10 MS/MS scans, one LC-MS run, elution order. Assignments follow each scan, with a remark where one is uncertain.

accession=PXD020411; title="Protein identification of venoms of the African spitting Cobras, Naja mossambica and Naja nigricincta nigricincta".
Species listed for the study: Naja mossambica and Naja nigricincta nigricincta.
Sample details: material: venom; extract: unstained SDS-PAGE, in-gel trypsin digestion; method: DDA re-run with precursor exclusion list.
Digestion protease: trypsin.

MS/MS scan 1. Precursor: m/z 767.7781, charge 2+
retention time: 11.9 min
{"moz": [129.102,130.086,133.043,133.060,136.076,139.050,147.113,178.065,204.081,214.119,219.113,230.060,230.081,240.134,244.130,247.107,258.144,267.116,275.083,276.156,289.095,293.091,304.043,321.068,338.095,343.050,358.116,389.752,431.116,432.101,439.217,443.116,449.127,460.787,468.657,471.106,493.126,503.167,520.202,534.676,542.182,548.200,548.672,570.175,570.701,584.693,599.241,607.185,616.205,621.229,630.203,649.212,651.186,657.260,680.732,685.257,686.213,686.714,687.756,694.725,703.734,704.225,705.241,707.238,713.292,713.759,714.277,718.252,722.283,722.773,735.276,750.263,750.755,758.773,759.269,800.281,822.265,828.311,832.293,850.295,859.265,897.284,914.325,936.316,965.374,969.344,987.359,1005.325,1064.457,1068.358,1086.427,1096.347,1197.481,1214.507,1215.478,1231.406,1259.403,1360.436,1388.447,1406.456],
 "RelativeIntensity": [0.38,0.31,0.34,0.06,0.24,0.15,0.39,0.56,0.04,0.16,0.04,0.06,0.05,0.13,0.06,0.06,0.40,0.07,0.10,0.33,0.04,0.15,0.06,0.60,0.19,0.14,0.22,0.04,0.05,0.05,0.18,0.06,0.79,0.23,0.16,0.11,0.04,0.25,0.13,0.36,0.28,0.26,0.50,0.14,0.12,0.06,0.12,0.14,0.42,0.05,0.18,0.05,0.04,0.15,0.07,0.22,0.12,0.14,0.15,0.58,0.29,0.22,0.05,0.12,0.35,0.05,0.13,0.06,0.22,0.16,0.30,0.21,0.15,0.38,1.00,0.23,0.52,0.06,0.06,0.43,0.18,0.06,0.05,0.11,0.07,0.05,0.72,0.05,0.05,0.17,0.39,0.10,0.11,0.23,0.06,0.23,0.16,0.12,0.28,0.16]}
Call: C(+57.02)C(+57.02)QVHDNC(+57.02)YEK with a sodium ion in place of a proton (+21.982 Da); the site is not settled
Certainty: 0.90
Other contenders: -
Source protein: Basic phospholipase A2 CM-III (P00604)
Assignments: 129.102 [y1-H2O], 130.086 [y1-NH3], 133.043 [a1], 136.076 [imm Y], 147.113 [y1], 258.144 [y2-H2O], 275.083 [int NC(+57.02)], 276.156 [y2], 289.095 [int C(+57.02)Q], 321.068 [b2], 431.116 [b3-H2O], 432.101 [b3-NH3], 439.217 [y3], 449.127 [b3], 468.657 [b7++], 520.202 [a4], 548.200 [b4], 548.672 [b8++], 630.203 [b9++], 657.260 [a5], 685.257 [b5], 686.213 [b10-NH3++], 686.714 [b10-NH3++ isotope], 687.756 [y10++], 694.725 [b10++], 713.292 [y5], 758.773 [precursor-H2O++], 759.269 [precursor-NH3++], 822.265 [b6], 832.293 [y6-H2O], 850.295 [y6], 936.316 [b7], 969.344 [y7-H2O], 987.359 [y7], 1086.427 [y8], 1096.347 [b8], 1231.406 [a9], 1259.403 [b9], 1388.447 [b10]

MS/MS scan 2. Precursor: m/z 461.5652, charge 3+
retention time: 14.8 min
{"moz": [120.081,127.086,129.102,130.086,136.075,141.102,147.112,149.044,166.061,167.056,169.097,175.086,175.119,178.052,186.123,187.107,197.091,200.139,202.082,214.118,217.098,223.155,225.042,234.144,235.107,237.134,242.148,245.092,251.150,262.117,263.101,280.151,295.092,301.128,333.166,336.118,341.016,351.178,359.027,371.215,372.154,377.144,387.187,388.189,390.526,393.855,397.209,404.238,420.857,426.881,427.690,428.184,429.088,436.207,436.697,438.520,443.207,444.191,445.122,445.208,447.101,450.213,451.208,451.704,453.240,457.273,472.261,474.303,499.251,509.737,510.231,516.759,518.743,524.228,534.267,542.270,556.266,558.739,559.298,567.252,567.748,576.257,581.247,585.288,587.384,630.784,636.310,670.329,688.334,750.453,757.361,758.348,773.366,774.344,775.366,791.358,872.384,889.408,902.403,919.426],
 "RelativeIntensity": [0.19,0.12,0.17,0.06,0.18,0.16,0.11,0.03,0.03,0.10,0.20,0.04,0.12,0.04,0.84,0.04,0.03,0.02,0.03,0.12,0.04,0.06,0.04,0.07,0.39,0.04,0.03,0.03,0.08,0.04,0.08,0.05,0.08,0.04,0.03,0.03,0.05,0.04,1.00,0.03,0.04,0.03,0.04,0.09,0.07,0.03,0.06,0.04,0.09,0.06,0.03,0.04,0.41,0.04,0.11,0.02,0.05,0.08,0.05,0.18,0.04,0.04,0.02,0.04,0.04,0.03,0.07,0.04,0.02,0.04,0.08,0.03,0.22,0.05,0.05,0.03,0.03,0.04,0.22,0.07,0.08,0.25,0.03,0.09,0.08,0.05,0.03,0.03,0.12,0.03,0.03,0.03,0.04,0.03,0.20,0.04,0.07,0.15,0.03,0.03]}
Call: NVHLQQEHYSK
Certainty: 0.98
Other contenders: -
Modified residues: none | Chemical formula: C60H91N19O19 | Share of listed intensity explained: 24% | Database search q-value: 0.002 | Source protein: Aminopeptidase (ERAP1, A0A8C6XE13) | Order taken from the database: N1-V2, Q5-E7
Assignments: 129.102 [y1-H2O], 130.086 [y1-NH3], 136.075 [imm Y], 147.112 [y1], 186.123 [a2], 197.091 [b2-NH3], 214.118 [b2], 234.144 [y2], 333.166 [b3-H2O], 351.178 [b3], 387.187 [y6-H2O++], 390.526 [y9+++], 397.209 [y3], 451.208 [y7-H2O++], 451.704 [y7-NH3++], 499.251 [int LQQE], 516.759 [y8++], 534.267 [y4], 585.288 [y9++], 773.366 [y6-H2O], 774.344 [y6-NH3], 902.403 [y7-NH3], 919.426 [y7]

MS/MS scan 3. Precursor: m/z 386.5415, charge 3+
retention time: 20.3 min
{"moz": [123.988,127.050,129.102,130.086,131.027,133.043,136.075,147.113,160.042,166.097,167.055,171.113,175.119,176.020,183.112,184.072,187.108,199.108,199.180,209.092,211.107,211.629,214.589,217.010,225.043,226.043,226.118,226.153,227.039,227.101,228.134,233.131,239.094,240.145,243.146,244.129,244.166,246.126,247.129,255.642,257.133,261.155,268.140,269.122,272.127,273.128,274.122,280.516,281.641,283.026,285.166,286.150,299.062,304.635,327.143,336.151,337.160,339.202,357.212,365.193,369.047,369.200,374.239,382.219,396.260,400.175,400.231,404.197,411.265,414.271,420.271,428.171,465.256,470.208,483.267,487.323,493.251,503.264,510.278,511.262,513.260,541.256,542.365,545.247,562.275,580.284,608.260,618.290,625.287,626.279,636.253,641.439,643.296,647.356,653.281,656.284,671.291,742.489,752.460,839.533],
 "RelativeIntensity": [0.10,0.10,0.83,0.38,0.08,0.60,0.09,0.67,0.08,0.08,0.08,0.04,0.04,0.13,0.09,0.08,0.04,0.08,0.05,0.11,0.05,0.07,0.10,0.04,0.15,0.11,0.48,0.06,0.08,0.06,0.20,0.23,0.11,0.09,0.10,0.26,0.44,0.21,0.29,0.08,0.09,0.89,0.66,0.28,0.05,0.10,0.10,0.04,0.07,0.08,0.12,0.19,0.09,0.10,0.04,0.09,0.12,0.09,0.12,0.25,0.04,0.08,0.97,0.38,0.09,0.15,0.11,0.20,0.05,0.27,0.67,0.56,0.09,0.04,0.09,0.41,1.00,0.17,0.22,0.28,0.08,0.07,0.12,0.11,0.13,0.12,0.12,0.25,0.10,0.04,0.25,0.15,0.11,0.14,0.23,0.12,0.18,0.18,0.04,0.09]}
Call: ERPQC(+57.02)ILNK
Certainty: 0.99
Other contenders: -
Modified residues: carbamidomethylation on C5 | Chemical formula: C48H84N16O15S | Share of listed intensity explained: 57% | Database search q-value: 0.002 | Order taken from the database: E1-R2, P3-Q4
Assignments: 129.102 [y1-H2O], 130.086 [y1-NH3], 133.043 [imm C(cam)], 147.113 [y1], 226.118 [int PQ], 228.134 [int LN], 243.146 [y2-H2O], 244.129 [y2-NH3], 244.166 [y4++], 246.126 [int C(+57.02)I-CO], 247.129 [b4-H2O++], 261.155 [y2], 268.140 [b2-H2O], 269.122 [b2-NH3], 274.122 [int C(+57.02)I], 286.150 [b2], 327.143 [b5-H2O++], 336.151 [b5++], 357.212 [y3-NH3], 365.193 [b3-H2O], 374.239 [y3], 382.219 [int RPQ], 483.267 [a4], 487.323 [y4], 493.251 [b4-H2O], 511.262 [b4], 643.296 [a5], 647.356 [y5], 653.281 [b5-H2O], 671.291 [b5]

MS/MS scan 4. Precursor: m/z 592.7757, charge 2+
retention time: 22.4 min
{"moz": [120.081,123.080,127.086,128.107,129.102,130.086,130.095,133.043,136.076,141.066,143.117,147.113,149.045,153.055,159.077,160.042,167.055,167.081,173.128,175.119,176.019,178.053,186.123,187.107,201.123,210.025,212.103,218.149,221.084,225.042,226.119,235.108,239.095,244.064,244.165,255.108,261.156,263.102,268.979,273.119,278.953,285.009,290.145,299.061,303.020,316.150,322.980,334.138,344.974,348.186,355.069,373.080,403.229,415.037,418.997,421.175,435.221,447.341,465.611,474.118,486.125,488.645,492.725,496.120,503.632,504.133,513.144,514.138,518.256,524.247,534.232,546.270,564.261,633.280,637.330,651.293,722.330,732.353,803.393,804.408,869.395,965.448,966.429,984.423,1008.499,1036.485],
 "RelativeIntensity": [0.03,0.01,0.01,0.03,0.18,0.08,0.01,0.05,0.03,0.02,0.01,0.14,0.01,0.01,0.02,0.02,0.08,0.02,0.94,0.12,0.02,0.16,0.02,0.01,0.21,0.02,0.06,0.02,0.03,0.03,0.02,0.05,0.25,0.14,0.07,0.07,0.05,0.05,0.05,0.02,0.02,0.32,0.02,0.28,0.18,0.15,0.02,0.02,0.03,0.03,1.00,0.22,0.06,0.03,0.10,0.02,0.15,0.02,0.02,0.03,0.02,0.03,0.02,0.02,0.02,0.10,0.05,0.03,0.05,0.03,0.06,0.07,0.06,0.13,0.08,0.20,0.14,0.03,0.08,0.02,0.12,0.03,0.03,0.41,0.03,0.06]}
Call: TVDFASESSNK
Certainty: 0.99
Other contenders: -
Modified residues: none | Chemical formula: C49H77N13O21 | Share of listed intensity explained: 39% | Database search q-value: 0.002 | Specificity: one end was not made by the enzyme | Order taken from the database: T1-V2
Assignments: 120.081 [imm F], 129.102 [y1-H2O], 130.086 [y1-NH3], 147.113 [y1], 173.128 [a2], 201.123 [b2], 261.156 [y2], 316.150 [b3], 334.138 [int DFA], 348.186 [y3], 435.221 [y4], 564.261 [y5], 633.280 [y6-H2O], 651.293 [y6], 722.330 [y7], 869.395 [y8], 984.423 [y9]

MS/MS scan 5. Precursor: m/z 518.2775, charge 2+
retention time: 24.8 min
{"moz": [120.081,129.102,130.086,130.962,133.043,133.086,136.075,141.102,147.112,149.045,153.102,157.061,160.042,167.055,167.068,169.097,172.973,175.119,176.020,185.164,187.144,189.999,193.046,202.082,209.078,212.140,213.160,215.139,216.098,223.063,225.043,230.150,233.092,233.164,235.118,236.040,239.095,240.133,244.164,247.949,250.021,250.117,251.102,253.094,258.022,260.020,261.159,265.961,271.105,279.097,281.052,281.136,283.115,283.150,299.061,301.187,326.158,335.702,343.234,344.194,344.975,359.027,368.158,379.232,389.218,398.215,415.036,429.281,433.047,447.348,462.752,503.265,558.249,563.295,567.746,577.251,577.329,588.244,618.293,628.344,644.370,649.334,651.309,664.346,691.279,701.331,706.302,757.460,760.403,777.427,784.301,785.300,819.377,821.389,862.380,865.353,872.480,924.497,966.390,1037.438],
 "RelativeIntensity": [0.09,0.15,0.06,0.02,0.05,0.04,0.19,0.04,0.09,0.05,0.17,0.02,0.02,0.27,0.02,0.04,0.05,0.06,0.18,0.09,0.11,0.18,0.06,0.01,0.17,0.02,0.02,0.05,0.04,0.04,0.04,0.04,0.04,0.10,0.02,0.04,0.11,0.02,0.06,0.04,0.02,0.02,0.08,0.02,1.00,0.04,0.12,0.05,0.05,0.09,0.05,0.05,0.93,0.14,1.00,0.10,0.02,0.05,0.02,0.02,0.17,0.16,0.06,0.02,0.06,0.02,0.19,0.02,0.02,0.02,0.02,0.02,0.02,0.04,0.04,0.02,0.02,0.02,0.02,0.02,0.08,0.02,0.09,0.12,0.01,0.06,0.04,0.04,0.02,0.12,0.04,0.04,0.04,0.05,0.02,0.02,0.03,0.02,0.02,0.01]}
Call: YDLSQKPGK
Certainty: 0.80
Other contenders: anything else (confidence 0.20)
Assignments: 129.102 [y1-H2O], 130.086 [y1-NH3], 136.075 [imm Y], 147.112 [y1], 251.102 [a2], 279.097 [b2], 301.187 [y3], 379.232 [y7++], 429.281 [y4], 644.370 [y6], 757.460 [y7], 872.480 [y8]

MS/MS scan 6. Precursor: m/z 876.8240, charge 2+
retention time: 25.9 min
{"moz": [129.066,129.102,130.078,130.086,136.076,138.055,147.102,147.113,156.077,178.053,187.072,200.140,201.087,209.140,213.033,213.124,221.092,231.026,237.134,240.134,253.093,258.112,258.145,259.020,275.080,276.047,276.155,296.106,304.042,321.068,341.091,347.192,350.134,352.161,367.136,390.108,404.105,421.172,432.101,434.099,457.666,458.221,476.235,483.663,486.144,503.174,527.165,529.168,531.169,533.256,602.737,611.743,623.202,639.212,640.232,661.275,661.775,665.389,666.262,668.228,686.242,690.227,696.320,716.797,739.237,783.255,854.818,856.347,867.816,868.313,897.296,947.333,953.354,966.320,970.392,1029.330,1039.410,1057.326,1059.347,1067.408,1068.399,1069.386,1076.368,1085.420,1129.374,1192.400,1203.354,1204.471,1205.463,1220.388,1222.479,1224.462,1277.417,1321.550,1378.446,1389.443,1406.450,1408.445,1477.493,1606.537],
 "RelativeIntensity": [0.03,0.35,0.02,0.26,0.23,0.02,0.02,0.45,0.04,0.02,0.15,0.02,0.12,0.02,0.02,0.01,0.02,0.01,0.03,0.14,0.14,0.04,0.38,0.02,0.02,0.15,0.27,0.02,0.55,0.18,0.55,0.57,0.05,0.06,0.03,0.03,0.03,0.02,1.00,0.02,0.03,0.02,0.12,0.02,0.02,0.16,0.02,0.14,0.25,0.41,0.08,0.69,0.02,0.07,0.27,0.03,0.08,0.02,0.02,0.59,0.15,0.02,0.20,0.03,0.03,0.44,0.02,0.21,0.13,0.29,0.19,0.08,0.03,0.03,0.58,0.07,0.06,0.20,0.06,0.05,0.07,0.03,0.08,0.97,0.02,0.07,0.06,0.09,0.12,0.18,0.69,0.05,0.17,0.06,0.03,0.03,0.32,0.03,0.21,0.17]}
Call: C(+39.99)C(+57.02)QVHDNC(+57.02)YGEAEK
Certainty: 0.90
Other contenders: -
Modified residues: cyclised carbamidomethylation on C1, carbamidomethylation on C2 and carbamidomethylation on C8 | Share of listed intensity explained: 86% | Order taken from the database: C1-C2
Assignments: 129.102 [y1-H2O], 130.086 [y1-NH3], 136.076 [imm Y], 147.113 [y1], 187.072 [int GE], 201.087 [int EA], 209.140 [int VH-CO], 221.092 [int YG], 237.134 [int VH], 253.093 [int HD], 258.145 [y2-H2O], 275.080 [int NC(+57.02)], 276.047 [a2], 276.155 [y2], 304.042 [b2], 347.192 [y3], 350.134 [int YGE], 352.161 [int VHD], 367.136 [int HDN], 390.108 [int DNC(+57.02)], 404.105 [a3], 421.172 [int YGEA], 432.101 [b3], 458.221 [y4-H2O], 476.235 [y4], 503.174 [a4], 527.165 [int HDNC(+57.02)], 529.168 [b8++], 531.169 [b4], 533.256 [y5], 602.737 [y10-H2O++], 611.743 [y10++], 639.212 [b10++], 640.232 [a5], 661.275 [y11++], 668.228 [b5], 696.320 [y6], 716.797 [y12-NH3++], 783.255 [b6], 856.347 [y7], 867.816 [precursor-H2O++], 868.313 [precursor-NH3++], 897.296 [b7], 970.392 [y8], 1029.330 [a8], 1057.326 [b8], 1067.408 [y9-H2O], 1068.399 [y9-NH3], 1085.420 [y9], 1192.400 [a9], 1203.354 [b9-NH3], 1204.471 [y10-H2O], 1205.463 [y10-NH3], 1220.388 [b9], 1222.479 [y10], 1277.417 [b10], 1321.550 [y11], 1406.450 [b11], 1477.493 [b12], 1606.537 [b13]

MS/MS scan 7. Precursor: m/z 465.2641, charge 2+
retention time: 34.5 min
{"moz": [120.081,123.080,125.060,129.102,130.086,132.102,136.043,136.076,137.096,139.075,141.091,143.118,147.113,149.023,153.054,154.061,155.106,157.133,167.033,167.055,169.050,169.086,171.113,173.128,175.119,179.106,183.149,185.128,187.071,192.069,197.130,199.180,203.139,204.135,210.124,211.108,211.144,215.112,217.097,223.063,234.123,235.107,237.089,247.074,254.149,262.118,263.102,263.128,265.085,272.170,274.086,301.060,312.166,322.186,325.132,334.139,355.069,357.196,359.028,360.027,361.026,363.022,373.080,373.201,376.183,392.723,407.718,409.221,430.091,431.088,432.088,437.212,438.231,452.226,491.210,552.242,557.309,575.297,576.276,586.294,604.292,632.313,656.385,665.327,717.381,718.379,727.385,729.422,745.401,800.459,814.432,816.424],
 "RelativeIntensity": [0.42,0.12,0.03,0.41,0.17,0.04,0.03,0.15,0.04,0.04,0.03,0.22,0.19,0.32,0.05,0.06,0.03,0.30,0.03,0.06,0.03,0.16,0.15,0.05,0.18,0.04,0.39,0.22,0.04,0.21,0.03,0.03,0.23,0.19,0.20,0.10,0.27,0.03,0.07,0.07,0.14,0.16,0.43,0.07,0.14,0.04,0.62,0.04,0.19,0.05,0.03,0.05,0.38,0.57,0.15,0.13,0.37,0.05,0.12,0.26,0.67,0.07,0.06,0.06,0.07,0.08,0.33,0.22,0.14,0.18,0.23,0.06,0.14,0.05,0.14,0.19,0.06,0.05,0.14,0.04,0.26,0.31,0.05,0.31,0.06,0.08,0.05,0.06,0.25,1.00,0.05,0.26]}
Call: IPIIDGDGK at M+2
Certainty: 0.90
Other contenders: -
Modified residues: none | Chemical formula: C41H70N10O14 | Share of listed intensity explained: 17% | Order taken from the database: G6-D7
Assignments: 129.102 [y1-H2O], 130.086 [y1-NH3], 147.113 [y1], 183.149 [a2], 204.135 [y2], 211.144 [b2], 376.183 [y4], 407.718 [y8++], 491.210 [y5], 604.292 [y6], 717.381 [y7], 718.379 [y7 isotope], 814.432 [y8]

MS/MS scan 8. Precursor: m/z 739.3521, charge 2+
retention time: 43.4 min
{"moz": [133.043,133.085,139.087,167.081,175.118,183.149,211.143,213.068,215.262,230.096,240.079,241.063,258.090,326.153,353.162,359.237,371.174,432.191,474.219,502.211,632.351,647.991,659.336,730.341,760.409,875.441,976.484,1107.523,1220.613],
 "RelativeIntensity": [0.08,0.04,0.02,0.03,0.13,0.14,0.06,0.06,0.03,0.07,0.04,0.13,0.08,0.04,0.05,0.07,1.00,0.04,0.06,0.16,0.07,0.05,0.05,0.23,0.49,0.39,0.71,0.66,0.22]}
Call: C(+57.02)PIMTN(+0.98)QC(+57.02)IALR
Certainty: 0.98
Other contenders: -
Modified residues: carbamidomethylation on C1, deamidation on N6 and carbamidomethylation on C8 | Chemical formula: C60H104N18O19S3 | Share of listed intensity explained: 91% | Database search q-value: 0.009 | Order taken from the database: C8-I9, A10-L11
Assignments: 133.043 [a1], 175.118 [y1], 183.149 [int PI-CO], 211.143 [int PI], 230.096 [a2], 240.079 [b2-H2O], 258.090 [b2], 353.162 [b3-H2O], 359.237 [y3], 371.174 [b3], 474.219 [a4], 502.211 [b4], 632.351 [y5], 659.336 [y11++], 730.341 [precursor-H2O++], 760.409 [y6], 875.441 [y7], 976.484 [y8], 1107.523 [y9], 1220.613 [y10]

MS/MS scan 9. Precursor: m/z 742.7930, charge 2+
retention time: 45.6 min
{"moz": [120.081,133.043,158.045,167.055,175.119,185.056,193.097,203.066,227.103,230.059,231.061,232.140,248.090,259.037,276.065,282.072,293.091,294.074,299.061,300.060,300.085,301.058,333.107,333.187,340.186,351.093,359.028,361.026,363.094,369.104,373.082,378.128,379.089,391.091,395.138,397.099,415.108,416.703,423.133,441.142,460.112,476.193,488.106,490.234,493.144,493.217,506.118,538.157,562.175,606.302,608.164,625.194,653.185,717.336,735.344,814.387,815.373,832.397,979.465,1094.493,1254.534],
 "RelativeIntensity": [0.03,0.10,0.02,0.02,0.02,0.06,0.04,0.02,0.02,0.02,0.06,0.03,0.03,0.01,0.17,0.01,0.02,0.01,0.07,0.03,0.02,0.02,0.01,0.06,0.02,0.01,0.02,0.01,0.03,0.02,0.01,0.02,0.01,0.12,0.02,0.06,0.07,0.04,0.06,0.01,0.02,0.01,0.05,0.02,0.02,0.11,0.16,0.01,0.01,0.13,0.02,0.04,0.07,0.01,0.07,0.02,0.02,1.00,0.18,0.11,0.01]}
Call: N(+0.98)DC(+57.02)DFPELC(+57.02)TGR
Certainty: 0.99
Other contenders: -
Modified residues: deamidation on N1, carbamidomethylation on C3 and carbamidomethylation on C9 | Chemical formula: C59H89N17O24S2 | Share of listed intensity explained: 79% | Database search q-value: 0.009 | Source protein: Snake venom metalloproteinase-disintegrin-like mocarhagin (Q10749) | Order taken from the database: N1-D2
Assignments: 120.081 [imm F], 133.043 [imm C(cam)], 175.119 [y1], 203.066 [a2], 227.103 [int PE], 231.061 [b2], 232.140 [y2], 276.065 [int DC(+57.02)], 333.187 [y3], 340.186 [int PEL], 363.094 [a3], 373.082 [b3-H2O], 391.091 [b3], 416.703 [y7++], 423.133 [int C(+57.02)DF], 476.193 [y4-NH3], 488.106 [b4-H2O], 490.234 [y8++], 493.217 [y4], 506.118 [b4], 538.157 [int DC(+57.02)DF], 606.302 [y5], 625.194 [a5], 653.185 [b5], 717.336 [y6-H2O], 735.344 [y6], 814.387 [y7-H2O], 815.373 [y7-NH3], 832.397 [y7], 979.465 [y8], 1094.493 [y9]

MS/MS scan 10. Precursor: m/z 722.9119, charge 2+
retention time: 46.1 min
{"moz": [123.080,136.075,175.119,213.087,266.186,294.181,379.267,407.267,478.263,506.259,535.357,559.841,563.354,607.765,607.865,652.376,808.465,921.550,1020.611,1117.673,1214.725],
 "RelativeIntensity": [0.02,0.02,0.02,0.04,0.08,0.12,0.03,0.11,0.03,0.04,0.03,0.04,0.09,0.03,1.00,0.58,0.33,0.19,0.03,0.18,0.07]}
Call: ETPPVIGVPPSPVR
Certainty: 0.99
Other contenders: -
Modified residues: none | Chemical formula: C66H109N17O19 | Share of listed intensity explained: 92% | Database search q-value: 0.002 | Source protein: Endonuclease domain-containing 1 protein (A0A8C6X9A7) | Order taken from the database: E1-T2, G7-V8, P9-V13
Assignments: 175.119 [y1], 213.087 [b2-H2O], 294.181 [int PPV], 407.267 [int PPVI], 478.263 [int PPSPV], 506.259 [b5-H2O], 563.354 [int PPVIGV], 607.865 [y12++], 652.376 [y6], 808.465 [y8], 921.550 [y9], 1020.611 [y10], 1117.673 [y11], 1214.725 [y12]